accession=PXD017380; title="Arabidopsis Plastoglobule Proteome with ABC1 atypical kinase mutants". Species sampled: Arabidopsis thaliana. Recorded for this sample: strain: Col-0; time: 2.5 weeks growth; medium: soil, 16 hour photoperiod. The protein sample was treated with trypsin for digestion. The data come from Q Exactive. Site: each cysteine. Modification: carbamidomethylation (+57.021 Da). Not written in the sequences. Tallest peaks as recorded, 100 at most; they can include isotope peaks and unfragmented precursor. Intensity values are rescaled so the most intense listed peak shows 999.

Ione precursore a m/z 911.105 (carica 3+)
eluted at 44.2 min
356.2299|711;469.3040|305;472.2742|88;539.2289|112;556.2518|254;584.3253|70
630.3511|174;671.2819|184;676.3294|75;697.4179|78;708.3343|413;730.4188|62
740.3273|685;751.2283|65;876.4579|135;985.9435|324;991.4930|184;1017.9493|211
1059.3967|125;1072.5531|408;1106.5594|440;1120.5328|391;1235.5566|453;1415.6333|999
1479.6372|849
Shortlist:
1. IELLIDPGTWNPM[+15.9949]DEDM[+15.9949]VSADPIK, probability 0.90
PTMs: oxidation on M13 and oxidation on M17
Formula: C119H187N27O42S2
Theoretical neutral mass: 2730.2768 Da
Backbone bonds with an ion: 9 of 23
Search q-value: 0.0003
Source protein: Acetyl-coenzyme A carboxylase carboxyl transferase subunit beta, chloroplastic (accD, P56765)
Taxon: Arabidopsis thaliana
Identified fragments: b4 at 469.3040; y4 at 472.2742; int PGTWN at 556.2518; y6 at 630.3511; b6 at 697.4179; y13++ at 740.3273; int PM[+15.9949]DEDM[+15.9949] at 751.2283; y8 at 876.4579; y9 at 991.4930; y18++ at 1017.9493; y10 at 1120.5328; y11 at 1235.5566; y13 at 1479.6372